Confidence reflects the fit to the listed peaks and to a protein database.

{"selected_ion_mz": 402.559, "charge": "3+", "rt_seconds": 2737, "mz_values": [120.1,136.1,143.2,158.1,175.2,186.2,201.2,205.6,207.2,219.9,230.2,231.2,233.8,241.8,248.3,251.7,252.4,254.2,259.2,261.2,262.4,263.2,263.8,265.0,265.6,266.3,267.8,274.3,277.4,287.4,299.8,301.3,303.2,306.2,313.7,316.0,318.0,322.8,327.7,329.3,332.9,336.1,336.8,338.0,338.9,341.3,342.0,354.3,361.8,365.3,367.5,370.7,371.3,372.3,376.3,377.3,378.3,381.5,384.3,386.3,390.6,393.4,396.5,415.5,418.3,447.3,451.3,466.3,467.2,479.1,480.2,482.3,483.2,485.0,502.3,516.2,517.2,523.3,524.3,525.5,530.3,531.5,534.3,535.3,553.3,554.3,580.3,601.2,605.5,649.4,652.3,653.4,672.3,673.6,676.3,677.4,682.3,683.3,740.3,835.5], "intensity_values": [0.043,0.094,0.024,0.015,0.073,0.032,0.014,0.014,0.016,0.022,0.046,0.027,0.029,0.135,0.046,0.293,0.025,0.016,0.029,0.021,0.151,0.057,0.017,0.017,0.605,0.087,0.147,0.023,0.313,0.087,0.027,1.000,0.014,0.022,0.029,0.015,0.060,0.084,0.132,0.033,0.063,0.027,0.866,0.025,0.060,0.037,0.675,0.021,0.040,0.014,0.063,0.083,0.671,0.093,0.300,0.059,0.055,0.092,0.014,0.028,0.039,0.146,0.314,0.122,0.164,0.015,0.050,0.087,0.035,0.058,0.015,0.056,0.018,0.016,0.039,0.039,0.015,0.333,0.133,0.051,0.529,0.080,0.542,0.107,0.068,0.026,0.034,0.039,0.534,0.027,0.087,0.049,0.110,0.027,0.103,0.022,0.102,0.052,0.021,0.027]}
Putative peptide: (+229.16)-YHAAYPVR
Assignment confidence: very high
Elemental formula: C54[13C]4H85N14[15N]O13; Calculated monoisotopic mass: 1204.6556 Da; Intensity explained: 56%; Cleavages seen: 7 of 7; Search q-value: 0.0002; From protein: Uncharacterized protein (PAPYR_3381, A0ABQ8UQP6); Species: Paratrimastix pyriformis
What each peak is: 136.1: imm. Y, 175.2: y1+, 265.6: b2++, 267.8: y4++, 274.3: y2+, 301.3: b3++, 327.7: b4-H2O++, 336.8: b4++, 338.9: y6++, 371.3: y3+, 372.3: y3+ M+1, 393.4: b1+, 396.5: parent-H2O+++, 418.3: b5++, 502.3: a2+, 530.3: b2+, 531.5: b2+ M+1, 534.3: y4+, 535.3: y4+ M+1, 601.2: b3+, 605.5: y5+, 672.3: b4+, 676.3: y6+, 677.4: y6+ M+1, 835.5: b5+

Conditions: Species: Paratrimastix pyriformis. Experimental condition: material: cells; tmt channels: differential centrifugation subcellular fractions (LOPIT). Enzyme: trypsin. Spectra were acquired by CID fragmentation; the instrument was Orbitrap Fusion. Fragments were measured at unit resolution, so match them within 0.5 m/z.